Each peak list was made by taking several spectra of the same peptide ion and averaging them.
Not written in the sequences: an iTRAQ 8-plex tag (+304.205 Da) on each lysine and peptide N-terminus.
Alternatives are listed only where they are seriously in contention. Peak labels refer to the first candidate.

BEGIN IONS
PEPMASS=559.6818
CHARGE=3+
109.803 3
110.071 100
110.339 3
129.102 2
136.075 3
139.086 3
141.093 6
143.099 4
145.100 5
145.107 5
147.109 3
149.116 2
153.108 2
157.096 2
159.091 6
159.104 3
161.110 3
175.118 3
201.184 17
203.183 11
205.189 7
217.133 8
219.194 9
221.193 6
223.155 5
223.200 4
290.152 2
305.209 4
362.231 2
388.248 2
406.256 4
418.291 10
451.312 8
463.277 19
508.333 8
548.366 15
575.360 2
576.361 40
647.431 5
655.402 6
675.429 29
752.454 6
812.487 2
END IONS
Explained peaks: 451.31 y(1), 508.33 y(2), 655.40 y(3), 752.45 y(4), 406.26 b(1), 463.28 b(2), 576.36 b(3), 675.43 b(4), 812.49 b(5), 548.37 a(3), 647.43 a(4), 110.07 imm. H, 305.21 intact tag
Proposed sequence: TGIVHIPFGK - 0.99
PTMs: only the fixed ones
Calculated monoisotopic mass: 1676.0235 Da
Source protein: Large ribosomal subunit protein uL1c (RPL1, Q9LY66)
Organism: Arabidopsis thaliana
Order not fixed by the main ion series: none

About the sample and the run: The sample was prepared from Arabidopsis thaliana. Peptides were fragmented with HCD.